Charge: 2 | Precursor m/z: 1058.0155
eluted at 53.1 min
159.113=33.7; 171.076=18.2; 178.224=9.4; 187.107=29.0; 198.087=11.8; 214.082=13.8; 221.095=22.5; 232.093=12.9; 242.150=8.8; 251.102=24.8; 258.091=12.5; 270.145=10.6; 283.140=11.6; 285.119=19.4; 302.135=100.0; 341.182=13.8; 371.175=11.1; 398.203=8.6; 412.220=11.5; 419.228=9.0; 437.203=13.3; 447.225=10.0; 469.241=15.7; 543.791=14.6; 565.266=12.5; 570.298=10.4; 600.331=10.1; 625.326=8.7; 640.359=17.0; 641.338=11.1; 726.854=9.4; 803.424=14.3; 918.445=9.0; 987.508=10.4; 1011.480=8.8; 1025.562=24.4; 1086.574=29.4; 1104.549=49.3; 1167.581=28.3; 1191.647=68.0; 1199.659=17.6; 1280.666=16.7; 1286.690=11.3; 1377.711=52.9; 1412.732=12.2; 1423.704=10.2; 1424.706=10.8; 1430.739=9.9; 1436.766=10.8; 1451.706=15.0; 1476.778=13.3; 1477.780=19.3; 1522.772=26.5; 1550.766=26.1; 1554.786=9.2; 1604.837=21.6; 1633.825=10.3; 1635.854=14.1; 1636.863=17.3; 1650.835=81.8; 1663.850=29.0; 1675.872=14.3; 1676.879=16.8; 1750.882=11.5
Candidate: SVDYPC[Carbamidomethyl]LLRPSYVLSGSAM (high, 99%)
Theoretical neutral mass: 2114.0176 Da; Explained intensity: 49%; Cleavages seen: 11 of 18; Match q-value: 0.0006; Protein's organism: Homo sapiens; Neutral mass: 2114.016 Da; Specificity: one end was not made by the enzyme
Identified fragments: 302.135 is b3, 1650.835 is y15, 1104.549 is b9, 159.113 is a2, 187.107 is b2, 1663.850 is b14, 1167.581 is y11, 1522.772 is a13, 1550.766 is b13, 221.095 is y2, 1636.863 is a14 M+1, 640.359 is PC[Carbamidomethyl]LLR internal, 1280.666 is y12, 1451.706 is b12, 1635.854 is a14, 214.082 is SGS-H2O internal, 232.093 is SGS internal, 565.266 is y6, 1750.882 is b15, 371.175 is PC[Carbamidomethyl]L internal, 1424.706 is a12 M+1, 1423.704 is a12, 447.225 is PSYV internal, 1011.480 is y10

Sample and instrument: The sample was sourced from Homo sapiens. The peptides result from digestion with trypsin. Note that the data were acquired on Orbitrap Fusion Lumos with HCD fragmentation.